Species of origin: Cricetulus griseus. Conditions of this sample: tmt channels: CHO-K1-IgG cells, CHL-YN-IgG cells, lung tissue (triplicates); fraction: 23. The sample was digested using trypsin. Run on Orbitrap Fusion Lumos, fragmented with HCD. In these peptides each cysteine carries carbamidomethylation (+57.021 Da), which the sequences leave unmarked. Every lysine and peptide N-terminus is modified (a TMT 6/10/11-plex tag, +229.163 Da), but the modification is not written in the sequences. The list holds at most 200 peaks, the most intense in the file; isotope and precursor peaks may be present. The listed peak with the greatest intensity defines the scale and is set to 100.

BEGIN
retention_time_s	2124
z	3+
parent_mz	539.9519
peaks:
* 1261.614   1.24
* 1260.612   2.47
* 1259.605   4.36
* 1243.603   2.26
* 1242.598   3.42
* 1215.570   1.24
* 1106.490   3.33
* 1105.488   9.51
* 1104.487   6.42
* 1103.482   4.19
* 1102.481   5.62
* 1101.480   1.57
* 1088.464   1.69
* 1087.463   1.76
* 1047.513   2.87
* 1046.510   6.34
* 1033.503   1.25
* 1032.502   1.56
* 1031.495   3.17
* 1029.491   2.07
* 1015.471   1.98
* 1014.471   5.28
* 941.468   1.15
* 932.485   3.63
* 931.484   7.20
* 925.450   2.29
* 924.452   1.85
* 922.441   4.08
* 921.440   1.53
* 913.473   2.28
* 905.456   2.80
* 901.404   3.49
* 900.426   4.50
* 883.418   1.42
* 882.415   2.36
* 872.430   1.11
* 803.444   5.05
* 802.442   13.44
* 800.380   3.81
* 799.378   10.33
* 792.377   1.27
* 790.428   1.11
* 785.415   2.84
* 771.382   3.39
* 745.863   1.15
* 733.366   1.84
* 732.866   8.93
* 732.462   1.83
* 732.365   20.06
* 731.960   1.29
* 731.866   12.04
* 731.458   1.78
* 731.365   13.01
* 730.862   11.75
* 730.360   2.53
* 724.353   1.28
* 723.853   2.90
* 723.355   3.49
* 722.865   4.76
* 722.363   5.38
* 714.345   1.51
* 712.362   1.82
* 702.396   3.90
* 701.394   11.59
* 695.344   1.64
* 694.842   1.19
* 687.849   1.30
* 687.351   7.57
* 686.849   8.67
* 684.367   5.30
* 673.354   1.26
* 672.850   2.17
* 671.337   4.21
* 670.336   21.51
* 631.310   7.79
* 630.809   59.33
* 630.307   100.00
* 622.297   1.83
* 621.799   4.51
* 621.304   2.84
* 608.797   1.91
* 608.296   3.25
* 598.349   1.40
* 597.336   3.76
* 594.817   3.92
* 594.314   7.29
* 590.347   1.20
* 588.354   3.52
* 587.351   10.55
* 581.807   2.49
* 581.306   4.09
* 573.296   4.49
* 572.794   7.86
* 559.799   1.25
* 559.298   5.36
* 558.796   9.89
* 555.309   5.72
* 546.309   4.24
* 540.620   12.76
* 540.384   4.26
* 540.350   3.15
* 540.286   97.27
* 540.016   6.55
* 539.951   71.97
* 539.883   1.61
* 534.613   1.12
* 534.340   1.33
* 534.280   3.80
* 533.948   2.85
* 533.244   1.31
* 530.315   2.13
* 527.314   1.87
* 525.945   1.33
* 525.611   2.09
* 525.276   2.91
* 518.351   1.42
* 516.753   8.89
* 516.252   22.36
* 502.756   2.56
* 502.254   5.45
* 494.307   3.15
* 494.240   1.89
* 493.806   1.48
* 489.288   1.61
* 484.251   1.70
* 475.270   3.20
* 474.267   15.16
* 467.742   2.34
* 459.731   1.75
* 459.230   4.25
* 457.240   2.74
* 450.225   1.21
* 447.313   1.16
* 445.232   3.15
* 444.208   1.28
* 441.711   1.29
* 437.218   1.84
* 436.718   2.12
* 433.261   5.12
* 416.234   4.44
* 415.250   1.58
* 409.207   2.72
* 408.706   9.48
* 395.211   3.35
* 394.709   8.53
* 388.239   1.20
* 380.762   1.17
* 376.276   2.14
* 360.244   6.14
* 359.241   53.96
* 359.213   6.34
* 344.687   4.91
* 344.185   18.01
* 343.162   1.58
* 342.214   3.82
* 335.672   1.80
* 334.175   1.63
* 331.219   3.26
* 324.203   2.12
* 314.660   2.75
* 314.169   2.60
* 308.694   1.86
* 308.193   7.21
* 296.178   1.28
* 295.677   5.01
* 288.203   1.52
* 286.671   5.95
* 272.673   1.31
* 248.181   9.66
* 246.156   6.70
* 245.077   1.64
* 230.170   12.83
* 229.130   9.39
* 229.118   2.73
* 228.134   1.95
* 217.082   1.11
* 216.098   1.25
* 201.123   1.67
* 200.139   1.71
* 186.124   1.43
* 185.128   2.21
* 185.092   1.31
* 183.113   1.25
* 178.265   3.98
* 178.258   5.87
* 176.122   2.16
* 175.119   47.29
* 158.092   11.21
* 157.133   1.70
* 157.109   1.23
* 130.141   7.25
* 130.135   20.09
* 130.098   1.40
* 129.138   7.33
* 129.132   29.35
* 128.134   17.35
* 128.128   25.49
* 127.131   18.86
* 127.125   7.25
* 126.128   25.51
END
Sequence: EGRDETNLDLAR
Certainty: 99%
Other candidates: none in contention
Modifications: only the fixed ones
Bonds covered: 11 of 11
Precursor neutral mass: 1616.834 Da
Annotation:
* 175.119 = y1
* 246.156 = y2
* 359.241 = y3
* 474.267 = y4
* 587.351 = y5
* 701.394 = y6
* 802.442 = y7
* 931.484 = y8
* 1046.510 = y9
* 359.213 = b1
* 416.234 = b2
* 286.671 = b3^2
* 344.185 = b4^2
* 408.706 = b5^2
* 459.230 = b6^2
* 1031.495 = b7
* 516.252 = b7^2
* 572.794 = b8^2
* 1259.605 = b9
* 630.307 = b9^2
* 686.849 = b10^2
* 722.363 = b11^2
* 157.109 = y1-H2O
* 158.092 = y1-NH3
* 229.130 = y2-NH3
* 342.214 = y3-NH3
* 457.240 = y4-NH3
* 684.367 = y6-NH3
* 785.415 = y7-NH3
* 913.473 = y8-H2O
* 1029.491 = y9-NH3
* 555.309 = b3-NH3
* 670.336 = b4-NH3
* 335.672 = b4-NH3^2
* 799.378 = b5-NH3
* 900.426 = b6-NH3
* 450.225 = b6-H2O^2
* 1014.471 = b7-NH3
* 621.304 = b9-H2O^2
* 621.799 = b9-NH3^2
* 331.219 = a1
* 388.239 = a2
* 533.948 = parent-H2O^3
* 534.280 = parent-NH3^3
* 539.951 = parent^3
* 157.133 = internal LA-CO
* 185.128 = internal LA
* 200.139 = internal NL-CO
* 201.123 = internal LD-CO
* 216.098 = internal TN
* 217.082 = internal DE-CO
* 228.134 = internal NL
* 229.118 = internal LD
* 245.077 = internal DE
* 343.162 = internal NLD
* 444.208 = internal TNLD
* 230.170 = intact tag
* 126.128 = reporter
* 127.125 = reporter
* 127.131 = reporter
* 128.128 = reporter
* 128.134 = reporter
* 129.132 = reporter
* 129.138 = reporter
* 130.135 = reporter
* 130.141 = reporter
* 176.122 = y1 M+1
* 344.687 = b4^2 M+1
* 360.244 = y3 M+1
* 409.207 = b5^2 M+1
* 459.731 = b6^2 M+1
* 475.270 = y4 M+1
* 516.753 = b7^2 M+1
* 534.613 = parent-NH3^3 M+1
* 540.286 = parent^3 M+1
* 540.620 = parent^3 M+2
* 573.296 = b8^2 M+1
* 588.354 = y5 M+1
* 622.297 = b9-NH3^2 M+1
* 630.809 = b9^2 M+1
* 631.310 = b9^2 M+2
* 671.337 = b4-NH3 M+1
* 687.351 = b10^2 M+1
* 687.849 = b10^2 M+2
* 702.396 = y6 M+1
* 722.865 = b11^2 M+1
* 800.380 = b5-NH3 M+1
* 803.444 = y7 M+1
* 932.485 = y8 M+1
* 1015.471 = b7-NH3 M+1
* 1032.502 = b7 M+1
* 1033.503 = b7 M+2
* 1047.513 = y9 M+1
* 1260.612 = b9 M+1
* 1261.614 = b9 M+2
Probable co-eluting peptide: SATGPFDR (2+), giving b3 489.288, b4 546.309, b6 790.428, b7 905.456